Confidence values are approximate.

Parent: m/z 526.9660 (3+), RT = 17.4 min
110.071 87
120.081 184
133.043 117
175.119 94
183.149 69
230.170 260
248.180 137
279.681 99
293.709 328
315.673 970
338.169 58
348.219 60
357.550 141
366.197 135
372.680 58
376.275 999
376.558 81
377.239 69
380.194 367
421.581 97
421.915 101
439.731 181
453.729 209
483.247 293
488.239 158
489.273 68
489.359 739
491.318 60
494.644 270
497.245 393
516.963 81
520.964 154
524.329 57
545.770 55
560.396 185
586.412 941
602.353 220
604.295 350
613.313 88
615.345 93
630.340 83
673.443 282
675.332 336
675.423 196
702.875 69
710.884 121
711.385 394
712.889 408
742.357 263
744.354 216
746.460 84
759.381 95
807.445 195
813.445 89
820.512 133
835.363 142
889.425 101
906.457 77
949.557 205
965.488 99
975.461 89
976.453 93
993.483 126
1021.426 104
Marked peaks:
* 376.275 = y1 +K(+229.16)
* 489.359 = y2 +L
* 586.412 = y3 +P
* 293.709 = y3^2
* 673.443 = y4 +S
* 820.512 = y5 +F
* 949.557 = y6 +E
* 630.340 = b3 +(+229.16)-RED
* 315.673 = b3^2
* 759.381 = b4 +E
* 380.194 = b4^2
* 906.457 = b5 +F
* 453.729 = b5^2
* 993.483 = b6 +S
* 497.245 = b6^2
* 545.770 = b7^2 +P
* 613.313 = b3-NH3
* 742.357 = b4-NH3
* 889.425 = b5-NH3
* 976.453 = b6-NH3
* 488.239 = b6-H2O^2
* 965.488 = a6
* 520.964 = precursor-H2O^3
* 120.081 = imm. F
* 230.170 = cleaved tag
Matches:
1) (+229.16)-REDEFSPLK(+229.16)	99%
Modified residues: a TMT 6/10/11-plex tag on the N-terminus and a TMT 6/10/11-plex tag on K9 | Chemical formula: C65[13C]8H117N15[15N]2O21 | Calculated mass: 1577.8819 Da | Precursor mass error: -3.6 ppm | Cleavages seen: 6 of 8 | Protein match: UDP-N-acetylglucosamine diphosphorylase (CTHT_0058610, G0SCW5) | Position in protein: 411-419

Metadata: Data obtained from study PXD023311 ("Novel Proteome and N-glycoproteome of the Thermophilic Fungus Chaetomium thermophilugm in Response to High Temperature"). Sample: Thermochaetoides thermophila. Recorded for this sample: strain: CGMCC 3.17990; material: mycelium; medium: CCM medium; time: 3 days growth; temperature: 30, 50 and 55 °C mixed in one TMT set; fraction: 12. The peptides result from digestion with trypsin. Fragment spectra were generated by HCD and measured on Q Exactive Plus.